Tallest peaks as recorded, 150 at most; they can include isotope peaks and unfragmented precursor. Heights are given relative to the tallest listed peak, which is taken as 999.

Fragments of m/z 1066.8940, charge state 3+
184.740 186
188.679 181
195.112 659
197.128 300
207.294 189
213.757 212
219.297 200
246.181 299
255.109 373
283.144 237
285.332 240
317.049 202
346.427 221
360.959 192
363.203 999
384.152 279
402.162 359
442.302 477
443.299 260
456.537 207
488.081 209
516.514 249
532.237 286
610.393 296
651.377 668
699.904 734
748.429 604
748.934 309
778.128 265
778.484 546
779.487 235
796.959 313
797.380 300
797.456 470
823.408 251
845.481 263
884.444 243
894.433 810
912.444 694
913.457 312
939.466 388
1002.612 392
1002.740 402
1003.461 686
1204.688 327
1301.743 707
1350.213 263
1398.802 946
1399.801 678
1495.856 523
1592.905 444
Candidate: NGTEVPPPAPSTYTPPPPPPPVETPAPAPVVK
ID confidence: 0.90
Chemical formula: C149H228N34O44; Calculated mass: 3197.6649 Da; Precursor error: -1.5 ppm; Matched intensity: 59%; Backbone bonds with an ion: 11 of 31; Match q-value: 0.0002; Protein: Hemagglutinin-related protein (CT0068, Q8KGA0); Protein positions: 8-39; Protein's organism: Chlorobaculum tepidum; Neutral mass: 3197.660 Da; Cleavage: one end was not made by the enzyme
Assignments: int(PP) at 195.112, int(VP) at 197.128, y2 at 246.181, b3-H2O at 255.109, int(PPPA) at 363.203, b4-H2O at 384.152, b4 at 402.162, y4 at 442.302, y6 at 610.393, y13++ at 651.377, y14++ at 699.904, y15++ at 748.429, y15++ 13C at 748.934, y8 at 778.484, y8 13C at 779.487, y16++ at 796.959, y16++ 13C at 797.456, y17++ at 845.481, y12 at 1204.688, y13 at 1301.743, y14 at 1398.802, y14 13C at 1399.801, y15 at 1495.856, y16 at 1592.905

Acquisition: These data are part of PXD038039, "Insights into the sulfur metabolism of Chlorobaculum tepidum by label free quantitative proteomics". The sample under study is from Chlorobaculum tepidum TLS. Experimental condition: material: whole cell lysate; time: 40 hours post incubation. Enzymatic digestion was performed using trypsin. How were the ions fragmented? By HCD.